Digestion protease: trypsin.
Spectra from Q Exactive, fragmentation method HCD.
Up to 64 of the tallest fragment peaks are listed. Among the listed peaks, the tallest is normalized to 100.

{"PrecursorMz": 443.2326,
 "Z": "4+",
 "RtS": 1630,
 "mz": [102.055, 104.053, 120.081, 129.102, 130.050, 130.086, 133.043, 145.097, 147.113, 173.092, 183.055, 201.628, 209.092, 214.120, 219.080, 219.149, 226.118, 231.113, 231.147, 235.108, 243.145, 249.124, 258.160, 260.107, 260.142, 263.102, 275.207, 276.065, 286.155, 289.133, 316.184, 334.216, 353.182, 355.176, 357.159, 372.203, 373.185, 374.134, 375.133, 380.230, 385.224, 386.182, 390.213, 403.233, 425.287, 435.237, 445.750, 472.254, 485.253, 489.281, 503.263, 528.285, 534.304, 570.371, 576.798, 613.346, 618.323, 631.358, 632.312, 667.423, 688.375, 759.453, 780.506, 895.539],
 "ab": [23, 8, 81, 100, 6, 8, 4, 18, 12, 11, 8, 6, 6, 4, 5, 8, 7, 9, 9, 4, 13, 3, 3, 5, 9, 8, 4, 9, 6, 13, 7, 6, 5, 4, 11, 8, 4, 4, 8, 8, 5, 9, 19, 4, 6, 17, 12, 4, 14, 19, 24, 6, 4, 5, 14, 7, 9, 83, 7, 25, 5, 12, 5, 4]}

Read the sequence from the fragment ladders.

The precursor's neutral mass is 1768.901 Da, given m/z 443.2326 and charge 4+.

y ions, from the C-terminus, starting at water plus a proton (19.018):
y1 147.113: +128.095 = K
y2 275.207: +128.094 = K
y3 435.237: +160.030 = C(+57.02)
y4 534.304: +99.067 = V
y5 631.358: +97.054 = P
y6 759.453: +128.095 = K
Step from the last y ion to MH+: 1010.46 = a stretch that the mass alone does not identify

b series (read from the N-terminus; start 1.007, a proton):
b2 243.145: +242.138 = a gap, perhaps E + L/I, or K + N
b3 390.213: +147.068 = F
b4 489.281: +99.068 = V
b5 618.323: +129.042 = E

b 618.323 plus y 759.453 differs from the neutral mass plus two protons by 393.14 = a stretch that the mass alone does not identify

Sequence with mass gaps: [242.138 Da]FVE[393.14 Da]KPVC[Carbamidomethyl]KK.

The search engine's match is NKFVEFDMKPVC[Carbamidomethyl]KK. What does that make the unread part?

Gap 242.138 -> NK (242.138)
Gap 393.14 -> FDM (393.136)
Total: 1768.900 Da calculated, 1768.901 Da from the precursor.

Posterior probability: 0.99
Annotation: 129.102 is y1-H2O; 631.358 is y5; 120.081 is Imm-F; 503.263 is y8++; 102.055 is Imm-E; 390.213 is b3; 489.281 is b4; 435.237 is y3; 485.253 is internal KPVC[Carbamidomethyl]; 576.798 is y9++; 289.133 is internal C[Carbamidomethyl]K; 243.145 is b2; 147.113 is y1; 445.750 is y7++; 759.453 is y6; 357.159 is internal PVC[Carbamidomethyl]; 260.142 is internal MK; 618.323 is b5; 263.102 is internal FD; 130.086 is y1-NH3; 380.230 is y6++; 372.203 is b3-H2O; 104.053 is Imm-M; 226.118 is b2-NH3; 316.184 is y5++; 632.312 is y10-H2O++; 260.107 is internal VC[Carbamidomethyl]; 373.185 is b3-NH3; 235.108 is internal FD-CO; 133.043 is Imm-C(cam); 275.207 is y2; 534.304 is y4; 472.254 is b4-NH3